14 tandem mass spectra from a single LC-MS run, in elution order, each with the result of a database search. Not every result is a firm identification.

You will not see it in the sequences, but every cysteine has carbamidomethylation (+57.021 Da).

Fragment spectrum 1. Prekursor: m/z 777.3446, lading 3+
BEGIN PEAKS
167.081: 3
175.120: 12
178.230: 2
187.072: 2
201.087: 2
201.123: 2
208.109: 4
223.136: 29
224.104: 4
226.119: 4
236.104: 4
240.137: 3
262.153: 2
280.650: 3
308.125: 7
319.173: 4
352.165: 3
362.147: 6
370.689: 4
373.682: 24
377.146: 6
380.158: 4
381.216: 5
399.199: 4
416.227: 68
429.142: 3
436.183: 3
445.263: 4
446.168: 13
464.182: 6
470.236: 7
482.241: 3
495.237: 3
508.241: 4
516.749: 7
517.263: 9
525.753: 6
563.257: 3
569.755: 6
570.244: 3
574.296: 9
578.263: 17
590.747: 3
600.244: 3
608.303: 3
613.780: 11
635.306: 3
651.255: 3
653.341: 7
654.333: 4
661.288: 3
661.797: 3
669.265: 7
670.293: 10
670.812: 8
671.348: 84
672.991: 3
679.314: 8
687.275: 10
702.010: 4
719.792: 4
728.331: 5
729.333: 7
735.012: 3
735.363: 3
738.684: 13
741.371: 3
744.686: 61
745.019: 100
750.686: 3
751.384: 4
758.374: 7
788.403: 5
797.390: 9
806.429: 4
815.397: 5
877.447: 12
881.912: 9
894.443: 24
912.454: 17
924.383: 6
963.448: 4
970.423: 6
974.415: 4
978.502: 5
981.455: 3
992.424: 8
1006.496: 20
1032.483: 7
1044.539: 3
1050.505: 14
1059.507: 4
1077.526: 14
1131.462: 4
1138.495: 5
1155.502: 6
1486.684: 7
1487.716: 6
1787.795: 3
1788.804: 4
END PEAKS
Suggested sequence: ESPRPPAAAEAPAGS(ph)DGEDGGRR
Reliability: 0.90
Modifications: phosphorylation on S15 | Elemental formula: C90H145N32O39P | Precursor error: +1.5 ppm | Matched intensity: 39% | Cleavages seen: 8 of 22 | Precursor neutral mass: 2329.012 Da | Order taken from the database: E1-R4, P5-A9, P12-D16, G17-E18, G20-R22
Peak assignments: y1 175.120; y4 2+ 223.136; internal PAG 226.119; internal PAA 240.137; y5 2+ 280.650; y7 2+ 373.682; y4 445.263; b4 470.236; b10-NH3 2+ 495.237; y12-H3PO4 2+ 578.263; y13-H3PO4 2+ 613.780; y7-NH3 729.333; parent-H3PO4 3+ 744.686; parent-H3PO4 3+ isotope 745.019; b8-H2O 788.403; b9 877.447; y19-H3PO4 2+ 881.912; a10 978.502; b10 1006.496; b11 1077.526; b16-H3PO4 1486.684; b19-H3PO4 1787.795; b19-H3PO4 isotope 1788.804

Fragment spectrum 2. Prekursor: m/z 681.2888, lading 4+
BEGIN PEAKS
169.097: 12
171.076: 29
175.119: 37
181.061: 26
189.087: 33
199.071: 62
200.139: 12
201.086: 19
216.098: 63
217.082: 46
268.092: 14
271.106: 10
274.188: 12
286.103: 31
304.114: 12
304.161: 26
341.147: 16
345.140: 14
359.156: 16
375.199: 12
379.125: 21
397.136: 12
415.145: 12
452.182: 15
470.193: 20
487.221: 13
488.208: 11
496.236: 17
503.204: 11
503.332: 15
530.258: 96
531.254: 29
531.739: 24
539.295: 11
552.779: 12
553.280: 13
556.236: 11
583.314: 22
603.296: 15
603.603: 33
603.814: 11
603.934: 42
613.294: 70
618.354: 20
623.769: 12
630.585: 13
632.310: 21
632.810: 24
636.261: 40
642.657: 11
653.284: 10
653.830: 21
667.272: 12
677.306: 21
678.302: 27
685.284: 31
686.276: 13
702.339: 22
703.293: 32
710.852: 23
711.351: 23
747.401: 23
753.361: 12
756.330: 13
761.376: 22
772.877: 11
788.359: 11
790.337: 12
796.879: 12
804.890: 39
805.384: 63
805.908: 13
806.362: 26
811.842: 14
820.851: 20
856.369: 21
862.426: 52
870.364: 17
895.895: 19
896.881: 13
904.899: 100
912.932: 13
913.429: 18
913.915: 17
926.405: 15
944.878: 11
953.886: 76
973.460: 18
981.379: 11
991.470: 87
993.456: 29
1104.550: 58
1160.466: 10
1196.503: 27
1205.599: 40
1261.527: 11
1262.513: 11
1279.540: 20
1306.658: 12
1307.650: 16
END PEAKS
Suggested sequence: SQEGTAEIPAECQEEHSKT(ph)PEER
Reliability: 0.95
Modifications: phosphorylation on T19 | Elemental formula: C106H169N32O48PS | Precursor error: +1.3 ppm | Matched intensity: 32% | Cleavages seen: 10 of 22 | Precursor neutral mass: 2721.126 Da | Order taken from the database: S1-Q2, G4-T5, A6-E7, A10-H16, S17-T19, P20-E21
Peak assignments: y1 175.119; b2-NH3 199.071; b2 216.098; y2 304.161; b3 345.140; internal EGTA 359.156; b5 503.204; y4 530.258; b6-H2O 556.236; y5-H3PO4 613.294; y15 3+ 636.261; b7-H2O 685.284; b7 703.293; y12-H3PO4 2+ 756.330; y13-H3PO4 2+ 820.851; y14-H3PO4 2+ 856.369; y15-H3PO4 2+ 904.899; b9 913.429; y7 926.405; y15-H2O 2+ 944.878; y15 2+ 953.886
Probably co-isolated: ESSESTNTTIEDEDTKVR, 3+, precursor 680.98. Ions: b2 217.082; y2 274.188; b3 304.114; y4 503.332; y5 618.354; y6 747.401; y7 862.426; y8 991.470; y9 1104.550; y10 1205.599; y11 1306.658

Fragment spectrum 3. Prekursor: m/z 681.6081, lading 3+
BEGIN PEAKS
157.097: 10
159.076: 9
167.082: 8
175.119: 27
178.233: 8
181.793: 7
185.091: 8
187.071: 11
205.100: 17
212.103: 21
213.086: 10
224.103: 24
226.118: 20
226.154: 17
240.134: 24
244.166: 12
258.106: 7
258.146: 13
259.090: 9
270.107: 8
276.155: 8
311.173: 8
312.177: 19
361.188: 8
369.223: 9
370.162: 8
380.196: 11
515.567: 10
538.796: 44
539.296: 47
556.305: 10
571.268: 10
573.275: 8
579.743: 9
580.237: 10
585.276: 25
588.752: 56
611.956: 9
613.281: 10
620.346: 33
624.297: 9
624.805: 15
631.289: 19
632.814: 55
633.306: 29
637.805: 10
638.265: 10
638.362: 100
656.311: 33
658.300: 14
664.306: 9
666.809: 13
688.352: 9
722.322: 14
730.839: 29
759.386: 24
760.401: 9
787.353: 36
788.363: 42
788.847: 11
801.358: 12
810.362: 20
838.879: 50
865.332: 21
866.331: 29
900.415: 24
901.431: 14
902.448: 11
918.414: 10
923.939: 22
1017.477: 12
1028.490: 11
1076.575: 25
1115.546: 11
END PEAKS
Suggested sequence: S(ph)GPSGNSCTSQLMASGEHR
Reliability: 0.30
Alternatives: SGPS(ph)GNSCTSQLMASGEHR - 0.20; SGPSGNSCTS(ph)QLMASGEHR - 0.15; SGPSGNS(ph)CTSQLMASGEHR - 0.15
Too few site-determining ions to place the modification firmly.
Precursor neutral mass: 2041.802 Da
Peak assignments (first sequence): y1 175.119; b3-H3PO4 224.103; y2 312.177; y5 585.276; y6 656.311; y7 787.353; y9 1028.490

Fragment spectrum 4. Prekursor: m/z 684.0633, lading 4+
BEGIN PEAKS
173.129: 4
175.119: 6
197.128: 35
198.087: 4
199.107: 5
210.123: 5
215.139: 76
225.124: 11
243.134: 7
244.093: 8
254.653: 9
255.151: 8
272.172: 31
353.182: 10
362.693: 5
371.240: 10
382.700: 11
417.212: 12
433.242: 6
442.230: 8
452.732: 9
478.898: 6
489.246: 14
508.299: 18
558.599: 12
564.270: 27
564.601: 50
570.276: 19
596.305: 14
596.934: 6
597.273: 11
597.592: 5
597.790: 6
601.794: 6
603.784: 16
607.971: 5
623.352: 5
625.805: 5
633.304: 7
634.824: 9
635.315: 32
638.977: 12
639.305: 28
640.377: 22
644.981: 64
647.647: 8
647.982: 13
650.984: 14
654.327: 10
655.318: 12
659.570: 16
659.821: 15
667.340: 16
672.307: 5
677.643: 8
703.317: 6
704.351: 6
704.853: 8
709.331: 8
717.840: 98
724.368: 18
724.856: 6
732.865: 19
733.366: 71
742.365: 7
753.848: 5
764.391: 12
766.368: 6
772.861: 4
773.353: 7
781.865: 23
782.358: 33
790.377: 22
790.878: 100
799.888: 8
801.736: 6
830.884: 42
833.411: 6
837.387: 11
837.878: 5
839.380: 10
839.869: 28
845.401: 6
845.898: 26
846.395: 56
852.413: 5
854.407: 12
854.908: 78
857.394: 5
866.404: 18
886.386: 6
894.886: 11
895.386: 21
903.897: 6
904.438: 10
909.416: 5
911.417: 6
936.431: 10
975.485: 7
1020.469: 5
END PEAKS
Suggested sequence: TGEGHRREPADLDPEAAS(ph)PAYSQAK
Reliability: 0.99
Modifications: phosphorylation on S18 | Elemental formula: C111H174N35O44P | Precursor error: +1.8 ppm | Matched intensity: 21% | Cleavages seen: 9 of 24 | Precursor neutral mass: 2732.224 Da | Order taken from the database: T1-D11, L12-D13, A17-S18, S22-K25
Peak assignments: internal GEG 244.093; y7 2+ 382.700; y8-H3PO4 2+ 417.212; y4 433.242; y9-H3PO4 2+ 452.732; b13 3+ 478.898; y5 596.305; b11 2+ 603.784; parent-H3PO4 4+ 659.570; parent-H3PO4 4+ isotope 659.821; y6 667.340; b13-NH3 2+ 709.331; b13 2+ 717.840; y7 764.391; b14 2+ 766.368; y15-H3PO4 2+ 772.861; b15 2+ 830.884; y8-H3PO4 833.411; b16-H2O 2+ 857.394; b16 2+ 866.404; b18-H3PO4 2+ 936.431; y10-H3PO4 975.485; b20-H3PO4 2+ 1020.469

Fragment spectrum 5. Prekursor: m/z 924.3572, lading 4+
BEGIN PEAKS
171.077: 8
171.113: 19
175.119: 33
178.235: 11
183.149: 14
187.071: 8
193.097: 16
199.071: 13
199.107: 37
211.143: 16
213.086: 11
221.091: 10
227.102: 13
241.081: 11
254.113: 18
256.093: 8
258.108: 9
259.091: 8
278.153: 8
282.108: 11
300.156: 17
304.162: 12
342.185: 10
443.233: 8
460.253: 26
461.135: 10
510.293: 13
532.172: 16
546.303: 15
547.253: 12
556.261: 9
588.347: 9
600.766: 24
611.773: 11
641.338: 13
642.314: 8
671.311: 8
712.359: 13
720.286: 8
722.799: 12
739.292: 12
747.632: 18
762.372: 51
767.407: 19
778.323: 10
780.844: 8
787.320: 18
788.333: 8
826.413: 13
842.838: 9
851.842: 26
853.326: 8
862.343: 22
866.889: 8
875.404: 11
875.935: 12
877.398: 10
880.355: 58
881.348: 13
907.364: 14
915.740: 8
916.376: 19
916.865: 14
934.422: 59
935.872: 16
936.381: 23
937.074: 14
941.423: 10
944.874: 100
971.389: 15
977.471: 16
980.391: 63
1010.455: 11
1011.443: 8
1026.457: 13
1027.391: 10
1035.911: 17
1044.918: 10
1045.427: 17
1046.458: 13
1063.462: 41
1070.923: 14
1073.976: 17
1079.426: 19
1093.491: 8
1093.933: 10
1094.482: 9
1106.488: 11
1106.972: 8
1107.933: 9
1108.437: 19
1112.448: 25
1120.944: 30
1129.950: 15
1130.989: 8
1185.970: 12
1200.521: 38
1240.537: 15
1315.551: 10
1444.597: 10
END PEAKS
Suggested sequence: TPTPLMANDS(ph)TETS(ph)EAGEEEEDHEGDSENKER
Reliability: 0.60
Alternatives: TPTPLMANDST(ph)ETS(ph)EAGEEEEDHEGDSENKER - 0.30
Too few site-determining ions to place the modification firmly.
Precursor neutral mass: 3693.400 Da
Peak assignments (first sequence): a2 171.113; y1 175.119; internal PL-CO 183.149; internal GE 187.071; b2 199.107; internal PL 211.143; internal EE-H2O 241.081; internal EAG 258.108; internal EE 259.091; b3 300.156; y2 304.162; internal PLM 342.185; internal TPLM 443.233; b5 510.293; y4 546.303; y10 2+ 600.766; b6 641.338; y12 2+ 722.799; y6 762.372; y13-H2O 2+ 778.323; y13 2+ 787.320; b8 826.413; y14-H2O 2+ 842.838; y14 2+ 851.842; y7 877.398; y15-H2O 2+ 907.364; y8 934.422; y16-H2O 2+ 935.872; y16-H2O 2+ isotope 936.381; y16 2+ 944.874; y17-H2O 2+ 971.389; y17 2+ 980.391; b10-H3PO4 1010.455; y18-H2O 2+ 1035.911; y18 2+ 1044.918; y18 2+ isotope 1045.427; y9 1063.462; y19-H3PO4 2+ 1079.426; b10 1108.437; y20-H3PO4 2+ 1129.950; y10 1200.521; b12-H3PO4 1240.537; y11 1315.551; y12 1444.597

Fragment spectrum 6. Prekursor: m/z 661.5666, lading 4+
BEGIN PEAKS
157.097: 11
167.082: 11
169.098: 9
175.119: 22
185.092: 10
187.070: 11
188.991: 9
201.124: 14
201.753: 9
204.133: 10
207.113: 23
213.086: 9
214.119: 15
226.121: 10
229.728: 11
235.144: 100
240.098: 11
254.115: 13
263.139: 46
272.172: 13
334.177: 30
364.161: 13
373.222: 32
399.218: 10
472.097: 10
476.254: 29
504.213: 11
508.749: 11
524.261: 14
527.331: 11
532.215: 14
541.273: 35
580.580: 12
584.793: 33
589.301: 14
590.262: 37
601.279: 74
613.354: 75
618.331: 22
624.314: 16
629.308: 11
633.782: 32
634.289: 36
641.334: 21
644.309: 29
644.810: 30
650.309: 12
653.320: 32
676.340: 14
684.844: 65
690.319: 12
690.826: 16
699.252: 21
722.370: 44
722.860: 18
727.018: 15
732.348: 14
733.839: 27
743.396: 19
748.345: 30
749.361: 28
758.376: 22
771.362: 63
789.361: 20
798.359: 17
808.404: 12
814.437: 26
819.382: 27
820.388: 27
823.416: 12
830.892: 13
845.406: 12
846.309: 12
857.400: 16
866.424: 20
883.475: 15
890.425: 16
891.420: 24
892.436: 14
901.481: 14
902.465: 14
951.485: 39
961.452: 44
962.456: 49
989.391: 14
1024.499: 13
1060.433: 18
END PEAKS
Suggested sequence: RKLEESASFESLSPSSRPDS(ph)PTR
Reliability: 0.75
Alternatives: RKLEESASFESLSPS(ph)SRPDSPTR - 0.10; RKLEESASFESLSPSS(ph)RPDSPTR - 0.10
Too few site-determining ions to place the modification firmly.
Precursor neutral mass: 2642.237 Da
Peak assignments (first sequence): y1 175.119; y3 373.222; b7-NH3 2+ 399.218; b4 527.331; y10-H3PO4 2+ 541.273; y11-H3PO4 2+ 584.793; b10 2+ 589.301; y10 2+ 590.262; y11 2+ 633.782; y17 3+ 634.289; y12-H3PO4 2+ 641.334; y13-H3PO4 2+ 684.844; y12 2+ 690.319; y12 2+ isotope 690.826; y13 2+ 733.839; b6 743.396; y14-H3PO4 2+ 749.361; y14-H2O 2+ 789.361; y14 2+ 798.359; b7 814.437; y16-H3PO4 2+ 866.424; b8-H2O 883.475; b8 901.481

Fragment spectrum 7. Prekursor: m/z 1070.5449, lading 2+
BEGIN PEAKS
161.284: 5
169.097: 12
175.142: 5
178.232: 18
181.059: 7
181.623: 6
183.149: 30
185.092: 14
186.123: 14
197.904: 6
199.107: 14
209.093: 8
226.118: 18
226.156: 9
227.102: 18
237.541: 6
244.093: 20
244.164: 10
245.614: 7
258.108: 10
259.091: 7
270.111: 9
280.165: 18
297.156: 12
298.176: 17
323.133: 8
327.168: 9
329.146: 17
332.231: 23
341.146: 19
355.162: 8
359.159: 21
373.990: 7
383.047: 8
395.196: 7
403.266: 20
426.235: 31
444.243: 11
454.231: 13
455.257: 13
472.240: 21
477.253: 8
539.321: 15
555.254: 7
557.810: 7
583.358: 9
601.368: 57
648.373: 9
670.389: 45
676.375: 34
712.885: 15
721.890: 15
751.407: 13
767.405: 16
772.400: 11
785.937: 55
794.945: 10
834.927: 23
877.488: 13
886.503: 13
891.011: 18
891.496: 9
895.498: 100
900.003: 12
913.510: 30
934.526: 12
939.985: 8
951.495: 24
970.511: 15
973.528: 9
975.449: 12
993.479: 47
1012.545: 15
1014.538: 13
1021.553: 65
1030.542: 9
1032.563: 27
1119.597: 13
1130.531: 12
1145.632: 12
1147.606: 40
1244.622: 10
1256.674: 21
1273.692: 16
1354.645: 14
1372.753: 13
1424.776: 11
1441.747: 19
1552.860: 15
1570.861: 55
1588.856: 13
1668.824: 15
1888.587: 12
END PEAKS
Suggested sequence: SSSPLPTVQLHPQS(ph)PTAGKK
Reliability: 0.99
Modifications: phosphorylation on S14 | Elemental formula: C90H151N26O32P | Precursor error: +1.3 ppm | Matched intensity: 63% | Cleavages seen: 8 of 19 | Precursor neutral mass: 2139.075 Da | Order taken from the database: P6-L10, P12-S14, P15-T16, G18-K20
Peak assignments: internal SP 185.092; internal GK 186.123; internal PT 199.107; internal PQ 226.118; b3-H2O 244.093; internal SPL-H2O 280.165; internal SPL 298.176; internal PTAG 327.168; y3 332.231; b4-H2O 341.146; b4 359.159; y4 403.266; internal PTVQ 426.235; a5 444.243; b5-H2O 454.231; b5 472.240; internal PTVQL 539.321; y6-H2O 583.358; y6 601.368; y7-H3PO4 670.389; internal PTVQLH 676.375; b8-H2O 751.407; y15-H3PO4 2+ 785.937; y15 2+ 834.927; y17-H3PO4 2+ 891.011; y9-H3PO4 895.498; y18-H3PO4 2+ 934.526; y17 2+ 939.985; y9-H2O 975.449; y9 993.479; parent-H3PO4 2+ 1021.553; y10-H3PO4 1032.563; y10 1130.531; y11-H3PO4 1145.632; b11 1147.606; y12-H3PO4 1273.692; y12-NH3 1354.645; y13-H3PO4 1372.753; b14-H3PO4 1441.747; y15-H3PO4 1570.861; y15 1668.824

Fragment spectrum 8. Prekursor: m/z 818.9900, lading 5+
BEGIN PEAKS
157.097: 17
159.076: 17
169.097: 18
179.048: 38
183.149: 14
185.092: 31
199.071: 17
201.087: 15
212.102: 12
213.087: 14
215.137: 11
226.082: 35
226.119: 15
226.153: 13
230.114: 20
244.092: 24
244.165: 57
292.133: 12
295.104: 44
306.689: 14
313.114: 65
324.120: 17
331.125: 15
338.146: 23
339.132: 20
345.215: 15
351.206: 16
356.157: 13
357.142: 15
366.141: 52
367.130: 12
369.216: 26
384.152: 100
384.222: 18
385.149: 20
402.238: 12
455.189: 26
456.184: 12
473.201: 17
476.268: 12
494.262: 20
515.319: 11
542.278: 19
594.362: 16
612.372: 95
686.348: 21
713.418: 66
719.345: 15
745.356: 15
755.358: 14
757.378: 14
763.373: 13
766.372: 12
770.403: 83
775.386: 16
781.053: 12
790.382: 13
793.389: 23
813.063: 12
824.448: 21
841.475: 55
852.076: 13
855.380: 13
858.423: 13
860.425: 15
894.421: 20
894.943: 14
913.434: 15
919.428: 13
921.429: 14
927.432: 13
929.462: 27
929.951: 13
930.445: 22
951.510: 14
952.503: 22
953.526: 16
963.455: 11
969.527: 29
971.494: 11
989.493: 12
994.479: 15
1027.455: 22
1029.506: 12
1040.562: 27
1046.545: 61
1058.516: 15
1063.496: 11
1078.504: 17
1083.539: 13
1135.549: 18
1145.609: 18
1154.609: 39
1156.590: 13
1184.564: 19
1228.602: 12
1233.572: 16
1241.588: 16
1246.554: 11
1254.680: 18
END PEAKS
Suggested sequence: ENSAAPS(ph)PGRPQSAS(ph)PAKEEQKSETLVNAQQTPLGTPK
Reliability: 0.55
Alternatives: ENSAAPS(ph)PGRPQS(ph)ASPAKEEQKSETLVNAQQTPLGTPK - 0.15; ENSAAPSPGRPQS(ph)AS(ph)PAKEEQKSETLVNAQQTPLGTPK - 0.10
Too few site-determining ions to place the modification firmly.
Precursor neutral mass: 4089.914 Da
Peak assignments (first sequence): internal SAA-H2O 212.102; b2-H2O 226.082; y2-H2O 226.153; internal SAA 230.114; b2 244.092; y2 244.165; y6 2+ 306.689; b3-H2O 313.114; b3 331.125; y3 345.215; internal TPLG 369.216; b4-H2O 384.152; y4-H2O 384.222; y4 402.238; b5-H2O 455.189; b5 473.201; y9-H2O 2+ 476.268; y5 515.319; y6-H2O 594.362; y6 612.372; y7 713.418; y8-NH3 824.448; y8 841.475; y9-NH3 952.503; y9 969.527; b20-H3PO4 2+ 1027.455; y10 1040.562; y11 1154.609

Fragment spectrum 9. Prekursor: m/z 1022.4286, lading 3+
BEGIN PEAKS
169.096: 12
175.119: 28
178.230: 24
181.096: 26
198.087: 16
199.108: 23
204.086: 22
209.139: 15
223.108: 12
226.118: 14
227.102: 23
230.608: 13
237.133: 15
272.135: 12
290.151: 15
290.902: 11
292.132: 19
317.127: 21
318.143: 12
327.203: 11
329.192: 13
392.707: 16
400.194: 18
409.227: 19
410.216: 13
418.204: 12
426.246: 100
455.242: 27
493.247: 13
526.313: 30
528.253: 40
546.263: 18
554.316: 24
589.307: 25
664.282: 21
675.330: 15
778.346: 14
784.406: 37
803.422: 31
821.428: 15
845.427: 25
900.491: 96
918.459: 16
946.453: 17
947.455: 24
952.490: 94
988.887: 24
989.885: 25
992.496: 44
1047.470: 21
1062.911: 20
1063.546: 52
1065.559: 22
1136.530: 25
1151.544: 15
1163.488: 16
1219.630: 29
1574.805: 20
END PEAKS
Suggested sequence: YS(ph)PGYCSSDSPLDS(ph)PTKYPTLYPPGR
Reliability: 0.15
Alternatives: YSPGYCSSDS(ph)PLDS(ph)PTKYPTLYPPGR - 0.10; YS(ph)PGYCSSDS(ph)PLDSPTKYPTLYPPGR - 0.10
Too few site-determining ions to place the modification firmly.
Precursor neutral mass: 3064.264 Da
Peak assignments (first sequence): y1 175.119; internal PGY 318.143; internal PTK 327.203; y3 329.192; y4 426.246; y5 589.307; y8 900.491; y9 1063.546

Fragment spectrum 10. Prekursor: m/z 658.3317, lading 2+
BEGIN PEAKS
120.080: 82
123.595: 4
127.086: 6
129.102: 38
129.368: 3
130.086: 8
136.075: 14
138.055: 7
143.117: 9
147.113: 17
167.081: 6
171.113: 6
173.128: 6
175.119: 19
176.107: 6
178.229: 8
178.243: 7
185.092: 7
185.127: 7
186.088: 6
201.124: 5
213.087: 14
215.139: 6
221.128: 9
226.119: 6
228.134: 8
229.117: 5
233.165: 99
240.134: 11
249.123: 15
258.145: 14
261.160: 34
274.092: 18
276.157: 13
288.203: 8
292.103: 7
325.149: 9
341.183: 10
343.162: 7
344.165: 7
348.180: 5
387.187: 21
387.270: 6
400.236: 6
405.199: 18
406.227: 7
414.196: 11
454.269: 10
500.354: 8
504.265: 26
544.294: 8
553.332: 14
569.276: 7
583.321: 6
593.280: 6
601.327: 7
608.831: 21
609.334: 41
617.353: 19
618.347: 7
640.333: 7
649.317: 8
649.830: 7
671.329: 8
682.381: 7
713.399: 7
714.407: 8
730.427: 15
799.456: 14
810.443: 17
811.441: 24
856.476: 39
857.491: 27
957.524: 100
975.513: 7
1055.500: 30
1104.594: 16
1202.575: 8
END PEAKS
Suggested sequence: IFTGS(ph)LLVEEK
Reliability: 0.99
Modifications: phosphorylation on S5 | Elemental formula: C57H95N12O21P | Precursor error: +1.2 ppm | Matched intensity: 63% | Cleavages seen: 8 of 10 | Precursor neutral mass: 1314.649 Da | Order taken from the database: T3-S5
Peak assignments: immonium F 120.080; y1-H2O 129.102; y1-NH3 130.086; y1 147.113; internal VE-CO 201.124; internal FT-CO 221.128; internal VE 229.117; a2 233.165; internal FT 249.123; y2-H2O 258.145; b2 261.160; y2 276.157; y3-H2O 387.187; y7-H3PO4 2+ 400.236; y3 405.199; y4 504.265; y10-NH3 2+ 593.280; b6-H3PO4 601.327; parent-H3PO4 2+ 609.334; y5 617.353; parent-H2O 2+ 649.317; parent-NH3 2+ 649.830; y6-NH3 713.399; b7-H3PO4 714.407; y6 730.427; y7-H3PO4 799.456; y8-H3PO4 856.476; y9-H3PO4 957.524; y9 1055.500; y10-H3PO4 1104.594; y10 1202.575

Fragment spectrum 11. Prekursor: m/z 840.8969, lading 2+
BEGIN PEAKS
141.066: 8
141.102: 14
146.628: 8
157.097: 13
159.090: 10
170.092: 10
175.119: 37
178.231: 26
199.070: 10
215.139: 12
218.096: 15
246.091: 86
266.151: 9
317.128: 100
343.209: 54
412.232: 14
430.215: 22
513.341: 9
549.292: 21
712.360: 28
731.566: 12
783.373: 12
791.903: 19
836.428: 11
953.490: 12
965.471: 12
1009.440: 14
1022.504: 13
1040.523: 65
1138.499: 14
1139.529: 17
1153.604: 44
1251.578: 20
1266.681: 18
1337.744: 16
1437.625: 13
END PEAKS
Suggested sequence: NMALLSQLYHS(ph)PAR
Reliability: 0.90
Modifications: phosphorylation on S11 | Elemental formula: C70H114N21O23PS | Precursor error: -3.7 ppm | Matched intensity: 62% | Cleavages seen: 6 of 13 | Precursor neutral mass: 1679.779 Da | Order taken from the database: N1-M2, S6-S11, P12-A13
Peak assignments: y1 175.119; a2 218.096; b2 246.091; b3 317.128; y3 343.209; y4-H3PO4 412.232; b4 430.215; y5-H3PO4 549.292; y6-H3PO4 712.360; y8-H3PO4 953.490; y9-H3PO4 1040.523; y9 1138.499; y10 1251.578; y12-H3PO4 1337.744

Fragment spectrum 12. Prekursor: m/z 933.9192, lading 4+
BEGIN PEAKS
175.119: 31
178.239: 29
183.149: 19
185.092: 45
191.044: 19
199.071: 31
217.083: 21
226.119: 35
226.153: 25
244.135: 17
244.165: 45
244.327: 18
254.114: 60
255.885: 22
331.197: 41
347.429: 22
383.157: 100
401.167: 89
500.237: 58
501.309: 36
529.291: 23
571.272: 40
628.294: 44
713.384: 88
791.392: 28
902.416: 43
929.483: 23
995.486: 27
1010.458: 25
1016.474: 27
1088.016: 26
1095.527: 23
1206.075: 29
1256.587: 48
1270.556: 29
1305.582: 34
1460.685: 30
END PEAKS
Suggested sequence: (ac)-AASEVAGLGAGT(ph)PS(ph)PSESSALCASKSDESLPDGLSPK
Reliability: 0.10
Alternatives: (ac)-AASEVAGLGAGTPS(ph)PSESSALCASKSDES(ph)LPDGLSPK - 0.10; (ac)-AASEVAGLGAGT(ph)PSPSESSALCASKSDES(ph)LPDGLSPK - 0.05; (ac)-AASEVAGLGAGTPS(ph)PSESSALCASKS(ph)DESLPDGLSPK - 0.05
Too few site-determining ions to place the modification firmly.
Precursor neutral mass: 3731.648 Da
Peak assignments (first sequence): b2 185.092; internal SE-H2O 199.071; internal SE 217.083; y2-H2O 226.153; y2 244.165; b3-H2O 254.114; y3 331.197; b4-H2O 383.157; b4 401.167; b5 500.237; y5 501.309; b6 571.272; b7 628.294; y7 713.384; y20-NH3 2+ 1016.474

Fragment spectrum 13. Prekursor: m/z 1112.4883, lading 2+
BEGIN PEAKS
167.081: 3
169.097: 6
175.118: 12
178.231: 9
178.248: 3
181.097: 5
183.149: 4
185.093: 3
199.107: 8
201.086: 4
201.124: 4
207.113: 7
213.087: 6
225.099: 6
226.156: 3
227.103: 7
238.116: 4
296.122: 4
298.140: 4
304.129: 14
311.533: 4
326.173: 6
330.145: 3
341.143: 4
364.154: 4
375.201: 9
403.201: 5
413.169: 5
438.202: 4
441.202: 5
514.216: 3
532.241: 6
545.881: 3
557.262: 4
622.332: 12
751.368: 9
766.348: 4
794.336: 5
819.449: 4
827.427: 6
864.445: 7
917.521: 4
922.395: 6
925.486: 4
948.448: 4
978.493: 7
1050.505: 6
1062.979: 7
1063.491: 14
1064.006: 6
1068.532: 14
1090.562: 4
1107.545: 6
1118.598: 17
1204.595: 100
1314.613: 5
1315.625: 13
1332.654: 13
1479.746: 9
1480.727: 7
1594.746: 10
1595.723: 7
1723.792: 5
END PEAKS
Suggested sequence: AYS(ph)VEDFQPENLESGGVFR
Reliability: 0.99
Modifications: phosphorylation on S3 | Elemental formula: C95H139N24O36P | Precursor error: +4.5 ppm | Matched intensity: 54% | Cleavages seen: 10 of 18 | Precursor neutral mass: 2222.962 Da | Order taken from the database: A1-V4, D6-F7, S14-F18
Peak assignments: y1 175.118; internal PE-CO 199.107; a2 207.113; internal PE 227.103; b3-H3PO4 304.129; internal PEN 341.143; b4-H3PO4 403.201; b5-H3PO4 532.241; y6 622.332; y7 751.368; b7-H3PO4 794.336; y8 864.445; b8-H3PO4 922.395; y9 978.493; parent-H3PO4 2+ 1063.491; y10 1107.545; y11 1204.595; y12-NH3 1315.625; y12 1332.654; y14 1594.746; y15 1723.792

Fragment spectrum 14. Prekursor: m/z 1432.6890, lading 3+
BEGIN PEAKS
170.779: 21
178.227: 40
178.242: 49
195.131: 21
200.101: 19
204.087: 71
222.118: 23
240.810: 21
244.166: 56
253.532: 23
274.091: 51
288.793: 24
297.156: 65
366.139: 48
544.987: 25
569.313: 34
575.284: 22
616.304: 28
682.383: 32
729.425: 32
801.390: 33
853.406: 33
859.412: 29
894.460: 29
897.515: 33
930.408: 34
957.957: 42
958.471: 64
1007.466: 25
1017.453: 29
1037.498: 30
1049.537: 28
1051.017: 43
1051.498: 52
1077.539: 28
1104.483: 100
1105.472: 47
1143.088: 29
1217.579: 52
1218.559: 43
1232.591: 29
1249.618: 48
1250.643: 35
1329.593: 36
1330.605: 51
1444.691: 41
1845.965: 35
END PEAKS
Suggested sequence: LRTESIEEHAT(ph)PNSAPAQWPGVSSLINLLSSAQDEDQPK
Reliability: 0.30
Alternatives: LRTES(ph)IEEHATPNSAPAQWPGVSSLINLLSSAQDEDQPK - 0.30; LRT(ph)ESIEEHATPNSAPAQWPGVSSLINLLSSAQDEDQPK - 0.15; LRTESIEEHATPNS(ph)APAQWPGVSSLINLLSSAQDEDQPK - 0.15
Too few site-determining ions to place the modification firmly.
Precursor neutral mass: 4295.045 Da
Peak assignments (first sequence): internal AQ 200.101; y2 244.166; internal PAQ 297.156; b5-H2O 569.313; b10-NH3 2+ 575.284; y5 616.304; b6-H2O 682.383; y8 930.408; b18-H3PO4 2+ 957.957; b8 958.471; y9 1017.453; y20 2+ 1049.537; b19-H3PO4 2+ 1051.017; b9-H2O 1077.539; y10 1104.483; y11 1217.579; b11-H3PO4 1249.618; b11-H2O 1329.593; b11-H2O isotope 1330.605; y13 1444.691

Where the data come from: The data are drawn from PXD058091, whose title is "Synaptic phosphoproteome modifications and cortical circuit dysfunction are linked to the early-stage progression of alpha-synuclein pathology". This sample is of Mus musculus origin. Experimental condition: strain: C57; material: sensorimotor cortex homogenate; treatment: alpha-synuclein preformed fibrils; time: 3 months post-injection; extract: phosphopeptide enrichment (PolyMAC). Enzyme used for proteolysis: trypsin. Fragmentation: HCD; instrument: Orbitrap Fusion Lumos.